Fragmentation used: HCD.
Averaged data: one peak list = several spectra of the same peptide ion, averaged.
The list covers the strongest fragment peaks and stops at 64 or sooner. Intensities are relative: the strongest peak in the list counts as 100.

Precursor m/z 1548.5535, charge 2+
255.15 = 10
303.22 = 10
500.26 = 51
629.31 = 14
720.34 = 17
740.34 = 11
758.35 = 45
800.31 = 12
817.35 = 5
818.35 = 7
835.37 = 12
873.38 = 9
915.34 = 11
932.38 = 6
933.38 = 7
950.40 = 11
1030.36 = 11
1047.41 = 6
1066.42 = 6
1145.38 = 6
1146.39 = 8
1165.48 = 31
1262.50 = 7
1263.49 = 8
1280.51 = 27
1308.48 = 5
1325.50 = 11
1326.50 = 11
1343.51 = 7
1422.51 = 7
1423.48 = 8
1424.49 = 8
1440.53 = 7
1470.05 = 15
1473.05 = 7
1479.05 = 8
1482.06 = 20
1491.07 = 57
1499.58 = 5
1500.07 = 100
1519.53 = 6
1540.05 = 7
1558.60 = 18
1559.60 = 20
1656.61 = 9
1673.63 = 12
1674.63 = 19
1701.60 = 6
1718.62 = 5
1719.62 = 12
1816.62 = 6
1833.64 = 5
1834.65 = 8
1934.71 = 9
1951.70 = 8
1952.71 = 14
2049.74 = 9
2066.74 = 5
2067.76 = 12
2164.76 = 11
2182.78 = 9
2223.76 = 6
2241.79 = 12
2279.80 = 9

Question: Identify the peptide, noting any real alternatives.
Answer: RRY(ph)EDDDDYDDYDDYEDEEPMPR (prob. 90%); RRYEDDDDY(ph)DDYDDYEDEEPMPR (prob. 10%)
Localization is not certain.

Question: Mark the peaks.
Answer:
255.15 y2-NH3+
500.26 y4+
629.31 y5+
740.34 y6-H2O+
758.35 y6+
800.31 b5+
873.38 y7+
915.34 b6+
1030.36 b7+
1145.38 b8+
1146.39 b8+ 13C
1165.48 y9+
1262.50 y10-H2O+
1263.49 y10-NH3+
1280.51 y10+
1423.48 b10+
1424.49 b10+ 13C
1499.58 prec-H3PO4++
1540.05 prec-NH3++
1558.60 y12+
1559.60 y12+ 13C
1656.61 y13-NH3+
1673.63 y13+
1674.63 y13+ 13C
1816.62 b13+
1934.71 y15-NH3+
1951.70 y15+
1952.71 y15+ 13C
2049.74 y16-NH3+
2066.74 y16+
2067.76 y16+ 13C
2164.76 y17-NH3+
2223.76 b16+
2279.80 y18-NH3+

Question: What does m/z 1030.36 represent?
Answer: The peak at m/z 1030.36 comes from b7+, that is, the first 7 residues (RRYEDDD), charge 1+.

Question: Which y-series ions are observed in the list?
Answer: y4, y5, y6, y7, y9, y10, y12, y13, y15 and y16.

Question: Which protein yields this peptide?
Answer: Penicillin-binding protein 1B (mrcB, P02919), residues 26 to 48.

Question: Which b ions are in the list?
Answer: b5, b6, b7, b8, b10, b13 and b16.